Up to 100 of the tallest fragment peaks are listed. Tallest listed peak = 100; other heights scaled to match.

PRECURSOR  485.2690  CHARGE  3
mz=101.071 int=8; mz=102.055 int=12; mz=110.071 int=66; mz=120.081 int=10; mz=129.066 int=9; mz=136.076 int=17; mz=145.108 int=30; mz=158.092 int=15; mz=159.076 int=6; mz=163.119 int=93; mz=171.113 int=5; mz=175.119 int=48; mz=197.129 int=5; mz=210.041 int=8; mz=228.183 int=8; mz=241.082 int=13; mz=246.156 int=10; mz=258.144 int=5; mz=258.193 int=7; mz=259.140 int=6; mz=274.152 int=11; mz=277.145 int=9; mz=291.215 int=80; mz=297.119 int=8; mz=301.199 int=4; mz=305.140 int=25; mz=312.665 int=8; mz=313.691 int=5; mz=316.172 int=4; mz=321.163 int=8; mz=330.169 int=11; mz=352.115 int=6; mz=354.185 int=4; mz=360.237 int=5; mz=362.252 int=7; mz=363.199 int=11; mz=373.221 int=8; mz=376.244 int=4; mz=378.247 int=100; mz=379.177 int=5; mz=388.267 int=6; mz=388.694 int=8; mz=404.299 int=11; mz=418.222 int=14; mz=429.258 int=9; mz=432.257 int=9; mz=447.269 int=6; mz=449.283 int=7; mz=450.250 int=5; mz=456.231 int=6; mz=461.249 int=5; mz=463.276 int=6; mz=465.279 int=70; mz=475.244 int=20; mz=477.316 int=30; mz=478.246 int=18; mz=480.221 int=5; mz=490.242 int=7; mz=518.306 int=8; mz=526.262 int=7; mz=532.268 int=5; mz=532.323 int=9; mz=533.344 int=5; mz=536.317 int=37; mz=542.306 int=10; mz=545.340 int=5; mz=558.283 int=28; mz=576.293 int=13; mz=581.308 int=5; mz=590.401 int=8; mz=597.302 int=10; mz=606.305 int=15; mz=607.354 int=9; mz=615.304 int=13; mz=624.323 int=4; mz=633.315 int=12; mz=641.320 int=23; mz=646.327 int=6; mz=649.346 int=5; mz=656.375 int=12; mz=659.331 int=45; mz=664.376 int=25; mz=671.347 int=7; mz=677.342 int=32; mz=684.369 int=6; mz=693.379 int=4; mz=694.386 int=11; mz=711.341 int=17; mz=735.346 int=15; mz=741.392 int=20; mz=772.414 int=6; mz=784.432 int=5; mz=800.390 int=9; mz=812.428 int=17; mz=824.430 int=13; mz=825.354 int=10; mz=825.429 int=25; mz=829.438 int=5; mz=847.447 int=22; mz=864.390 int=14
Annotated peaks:
y(1) +K[iTRAQ4plex]	291.215
y(2) +S	378.247
y(3) +S	465.279
y(4) +A	536.317
y(5) +A	607.354
y(6) +G	664.376
b(1) +[iTRAQ4plex]-C[Carbamidomethyl]	305.140
b(2) +I	418.222
b(3) +G	475.244
b(4) +T	576.293
b(5) +T	677.342
b(7) +LG	847.447
y(2)-18	360.237
y(3)-18	447.269
y(4)-18	518.306
b(4)-18	558.283
b(5)-18	659.331
b(6)-18	772.414
b(7)-18	829.438
a(1)	277.145
a(5)	649.346
tag ion	145.108
Peptide: [iTRAQ4plex]-C[Carbamidomethyl]IGTTLGAASSK[iTRAQ4plex]
Estimated probability: 0.99
Mods: an iTRAQ 4-plex tag on the N-terminus, carbamidomethylation on C1 and an iTRAQ 4-plex tag on K12
Molecular formula: C55[13C]6H108N16[15N]2O20S
Precursor mass error: +0.1 ppm
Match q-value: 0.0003
From protein: Maestro heat-like repeat-containing protein family member 1 (Mroh1, E0CZ22)
Species: Mus musculus

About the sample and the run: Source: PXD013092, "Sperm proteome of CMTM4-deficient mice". The sample comes from Mus musculus. Sample details: material: sperm; itraq mix: Cmtm4 knockout and wild type. The enzyme used for digestion was trypsin. Which instrument? Q Exactive.